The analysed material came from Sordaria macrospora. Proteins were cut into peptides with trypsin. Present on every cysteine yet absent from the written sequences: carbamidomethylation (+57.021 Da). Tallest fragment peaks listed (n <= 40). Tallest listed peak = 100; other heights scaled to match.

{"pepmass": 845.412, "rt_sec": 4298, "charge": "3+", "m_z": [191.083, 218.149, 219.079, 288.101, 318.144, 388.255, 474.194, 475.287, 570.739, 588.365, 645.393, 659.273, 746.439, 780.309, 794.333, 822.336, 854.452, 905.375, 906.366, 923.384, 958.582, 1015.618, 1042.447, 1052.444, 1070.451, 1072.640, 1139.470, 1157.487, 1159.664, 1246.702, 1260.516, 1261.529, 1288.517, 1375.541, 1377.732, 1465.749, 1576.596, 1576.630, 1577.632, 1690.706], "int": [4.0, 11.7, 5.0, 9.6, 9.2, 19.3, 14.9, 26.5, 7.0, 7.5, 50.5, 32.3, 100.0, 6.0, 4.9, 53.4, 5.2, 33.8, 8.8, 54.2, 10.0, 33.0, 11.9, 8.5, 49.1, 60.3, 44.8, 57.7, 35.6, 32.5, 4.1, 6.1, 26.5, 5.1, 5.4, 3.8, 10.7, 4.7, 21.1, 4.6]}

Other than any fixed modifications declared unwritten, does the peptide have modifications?
Nope.

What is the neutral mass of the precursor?
First m/z − 1.00728, then × 3: 2533.214 Da.

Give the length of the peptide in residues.
Length: 25 residues.

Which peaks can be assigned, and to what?
  218.149 y2
  388.255 y4
  475.287 y5
  588.365 y6
  645.393 y7
  746.439 y8
  958.582 y10
  1015.618 y11
  1072.640 y12
  1159.664 y13
  1246.702 y14
  1377.732 y15
  474.194 b4
  659.273 b6
  822.336 b7
  923.384 b8
  1070.451 b9
  1157.487 b10
  1288.517 b11
  1576.630 b15
  905.375 b8-H2O
  906.366 b8-NH3
  1052.444 b9-H2O
  1139.470 b10-H2O
  570.739 b10-NH3++
  780.309 b15-NH3++
  191.083 internal-SM-CO
  219.079 internal-SM

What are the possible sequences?
RSDDGQYTFSMSSGGLVTGLSGLAK (confident)

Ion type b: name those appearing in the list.
b4, b6, b7, b8, b9, b10, b11 and b15.

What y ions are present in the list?
y2, y4, y5, y6, y7, y8, y10, y11, y12, y13, y14 and y15.